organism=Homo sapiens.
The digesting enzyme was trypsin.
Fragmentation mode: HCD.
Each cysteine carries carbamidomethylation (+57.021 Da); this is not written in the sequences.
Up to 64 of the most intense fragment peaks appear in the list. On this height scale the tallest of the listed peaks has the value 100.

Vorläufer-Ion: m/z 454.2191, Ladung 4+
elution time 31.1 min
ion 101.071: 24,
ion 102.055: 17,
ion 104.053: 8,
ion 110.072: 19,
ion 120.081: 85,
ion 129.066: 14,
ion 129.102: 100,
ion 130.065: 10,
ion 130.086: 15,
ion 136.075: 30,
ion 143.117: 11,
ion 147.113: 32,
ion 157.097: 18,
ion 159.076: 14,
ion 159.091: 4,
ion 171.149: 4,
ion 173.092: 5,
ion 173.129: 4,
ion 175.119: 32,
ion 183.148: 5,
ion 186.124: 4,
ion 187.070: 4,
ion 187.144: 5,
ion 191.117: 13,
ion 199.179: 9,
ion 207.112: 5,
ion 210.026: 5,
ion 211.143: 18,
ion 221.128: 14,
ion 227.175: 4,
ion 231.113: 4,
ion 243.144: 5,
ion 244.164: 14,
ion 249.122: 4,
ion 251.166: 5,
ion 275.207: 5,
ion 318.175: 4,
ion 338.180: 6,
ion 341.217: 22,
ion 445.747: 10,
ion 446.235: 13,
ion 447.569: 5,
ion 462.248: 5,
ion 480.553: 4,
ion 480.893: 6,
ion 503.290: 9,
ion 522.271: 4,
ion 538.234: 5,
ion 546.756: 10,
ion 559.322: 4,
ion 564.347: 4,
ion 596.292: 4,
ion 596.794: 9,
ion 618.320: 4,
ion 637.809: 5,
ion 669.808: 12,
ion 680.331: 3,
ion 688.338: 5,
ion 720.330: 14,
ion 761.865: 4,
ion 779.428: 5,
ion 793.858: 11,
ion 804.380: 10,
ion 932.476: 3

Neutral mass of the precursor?
The expression (m/z − 1.00728) × 4 evaluates to 1812.847 Da.

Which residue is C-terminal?
That is arginine (R).

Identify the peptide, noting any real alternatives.
VGAFTM(+15.99)VCKDADEAKR (99%)

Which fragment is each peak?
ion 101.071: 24 [int. GA-CO],
ion 102.055: 17 [imm(E)],
ion 104.053: 8 [imm(M)],
ion 110.072: 19 [?],
ion 120.081: 85 [imm(F)],
ion 129.066: 14 [int. GA],
ion 129.102: 100 [a2],
ion 130.065: 10 [?],
ion 130.086: 15 [?],
ion 136.075: 30 [?],
ion 143.117: 11 [?],
ion 147.113: 32 [?],
ion 157.097: 18 [b2],
ion 159.076: 14 [int. DA-CO],
ion 159.091: 4 [?],
ion 171.149: 4 [?],
ion 173.092: 5 [?],
ion 173.129: 4 [?],
ion 175.119: 32 [y1],
ion 183.148: 5 [?],
ion 186.124: 4 [?],
ion 187.070: 4 [int. DA],
ion 187.144: 5 [?],
ion 191.117: 13 [?],
ion 199.179: 9 [?],
ion 207.112: 5 [?],
ion 210.026: 5 [?],
ion 211.143: 18 [?],
ion 221.128: 14 [int. FT-CO],
ion 227.175: 4 [?],
ion 231.113: 4 [int. FT-H2O],
ion 243.144: 5 [y4-H2O^2],
ion 244.164: 14 [?],
ion 249.122: 4 [int. FT],
ion 251.166: 5 [?],
ion 275.207: 5 [?],
ion 318.175: 4 [?],
ion 338.180: 6 [?],
ion 341.217: 22 [?],
ion 445.747: 10 [?],
ion 446.235: 13 [?],
ion 447.569: 5 [?],
ion 462.248: 5 [?],
ion 480.553: 4 [y12^3],
ion 480.893: 6 [?],
ion 503.290: 9 [y4],
ion 522.271: 4 [?],
ion 538.234: 5 [?],
ion 546.756: 10 [y9^2],
ion 559.322: 4 [?],
ion 564.347: 4 [?],
ion 596.292: 4 [y10^2],
ion 596.794: 9 [?],
ion 618.320: 4 [y5],
ion 637.809: 5 [y11-CH4SO^2],
ion 669.808: 12 [y11^2],
ion 680.331: 3 [?],
ion 688.338: 5 [?],
ion 720.330: 14 [y12^2],
ion 761.865: 4 [y13-CH4SO^2],
ion 779.428: 5 [?],
ion 793.858: 11 [y13^2],
ion 804.380: 10 [y7],
ion 932.476: 3 [y8]

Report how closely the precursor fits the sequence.
The calculated m/z comes out at 454.2197, for an error of -1.4 ppm.

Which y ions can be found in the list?
y1, y4, y5, y7, y8, y9, y10, y11, y12 and y13.